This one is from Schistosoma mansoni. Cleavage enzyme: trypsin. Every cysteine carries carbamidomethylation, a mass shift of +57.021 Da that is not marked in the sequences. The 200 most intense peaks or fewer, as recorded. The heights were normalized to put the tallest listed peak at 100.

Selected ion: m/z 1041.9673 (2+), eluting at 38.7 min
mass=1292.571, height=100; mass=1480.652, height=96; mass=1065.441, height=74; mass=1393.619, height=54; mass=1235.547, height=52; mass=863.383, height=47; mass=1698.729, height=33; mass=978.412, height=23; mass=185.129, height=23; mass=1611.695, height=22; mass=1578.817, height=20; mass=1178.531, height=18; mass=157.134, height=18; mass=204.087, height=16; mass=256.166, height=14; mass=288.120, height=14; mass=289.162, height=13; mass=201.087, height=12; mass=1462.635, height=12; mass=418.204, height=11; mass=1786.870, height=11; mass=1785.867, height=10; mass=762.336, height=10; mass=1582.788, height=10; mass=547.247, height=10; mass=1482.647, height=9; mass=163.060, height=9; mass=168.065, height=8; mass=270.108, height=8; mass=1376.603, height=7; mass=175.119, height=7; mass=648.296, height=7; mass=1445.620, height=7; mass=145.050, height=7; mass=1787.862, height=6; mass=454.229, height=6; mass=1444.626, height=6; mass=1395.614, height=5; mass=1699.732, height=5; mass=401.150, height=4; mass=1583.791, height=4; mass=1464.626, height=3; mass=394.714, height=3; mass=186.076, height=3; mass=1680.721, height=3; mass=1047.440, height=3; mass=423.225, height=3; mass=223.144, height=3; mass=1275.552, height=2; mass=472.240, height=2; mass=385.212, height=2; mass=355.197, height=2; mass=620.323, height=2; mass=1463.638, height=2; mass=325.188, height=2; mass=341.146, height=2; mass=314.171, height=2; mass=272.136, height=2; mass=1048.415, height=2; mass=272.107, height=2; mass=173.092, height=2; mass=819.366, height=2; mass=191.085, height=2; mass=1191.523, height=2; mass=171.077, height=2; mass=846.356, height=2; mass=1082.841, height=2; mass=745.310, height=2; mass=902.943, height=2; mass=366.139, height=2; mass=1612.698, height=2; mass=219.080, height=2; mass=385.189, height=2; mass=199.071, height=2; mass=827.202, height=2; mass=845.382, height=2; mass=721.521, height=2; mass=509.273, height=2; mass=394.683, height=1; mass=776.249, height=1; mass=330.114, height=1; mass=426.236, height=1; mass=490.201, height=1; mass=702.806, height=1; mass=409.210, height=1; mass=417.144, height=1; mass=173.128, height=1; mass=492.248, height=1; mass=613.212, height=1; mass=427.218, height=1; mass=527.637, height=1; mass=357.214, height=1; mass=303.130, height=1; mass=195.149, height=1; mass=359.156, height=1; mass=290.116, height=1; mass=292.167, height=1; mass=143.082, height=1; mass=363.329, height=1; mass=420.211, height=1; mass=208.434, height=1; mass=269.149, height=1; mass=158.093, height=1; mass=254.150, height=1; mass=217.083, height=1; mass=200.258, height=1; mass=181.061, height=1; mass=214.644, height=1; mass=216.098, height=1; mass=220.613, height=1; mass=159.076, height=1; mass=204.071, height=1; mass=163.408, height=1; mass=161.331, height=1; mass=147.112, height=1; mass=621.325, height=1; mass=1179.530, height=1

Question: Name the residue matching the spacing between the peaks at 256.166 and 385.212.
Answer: The observed gap, 129.046, agrees with the residue mass of glutamate (E), 129.043.

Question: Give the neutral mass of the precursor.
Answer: 2081.920 Da, found by subtracting 1.00728 from the m/z and multiplying the difference by 2.

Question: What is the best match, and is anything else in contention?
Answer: AIAESMSTGGLSDTNTEENR, 99%

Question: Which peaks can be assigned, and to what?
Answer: 1292.571: y12, 1480.652: y14, 1065.441: y9, 1393.619: y13, 1235.547: y11, 863.383: y7, 1698.729: y16, 978.412: y8, 185.129: b2, 1611.695: y15, 1178.531: y10, 157.134: a2, 256.166: b3, 288.120: int(AES), 289.162: y2, 201.087: int(AE), 1462.635: y14-H2O, 418.204: y3, 762.336: y6, 547.247: y4, 270.108: int(AES-H2O), 1376.603: y13-NH3, 175.119: y1, 648.296: y5, 454.229: b5-H2O, 1699.732: y16 isotope, 1680.721: y16-H2O, 1047.440: y9-H2O, 1275.552: y12-NH3, 472.240: b5, 385.212: b4, 1463.638: y14-H2O isotope, 314.171: int(IAE), 272.136: y2-NH3, 1048.415: y9-NH3, 173.092: int(AE-CO), 191.085: int(SM-CO), 846.356: y7-NH3, 745.310: y6-NH3, 1612.698: y15 isotope, 219.080: int(SM), 199.071: int(ES-H2O), 845.382: y7-H2O, 357.214: a4, 303.130: int(STGG), 158.093: y1-NH3, 217.083: int(ES), 216.098: int(TN), 159.076: int(TG), 1179.530: y10 isotope

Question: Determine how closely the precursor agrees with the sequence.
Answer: The theoretical value, m/z 1041.9658, yields a relative error of +1.4 ppm.

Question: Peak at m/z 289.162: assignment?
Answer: The ion y2 accounts for m/z 289.162: the last 2 residues (NR), charge 1+.

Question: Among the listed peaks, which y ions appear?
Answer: y1, y2, y3, y4, y5, y6, y7, y8, y9, y10, y11, y12, y13, y14, y15 and y16.

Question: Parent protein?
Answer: Putative importin-beta 3 (A0A3Q0KE26), residues 1045 to 1064.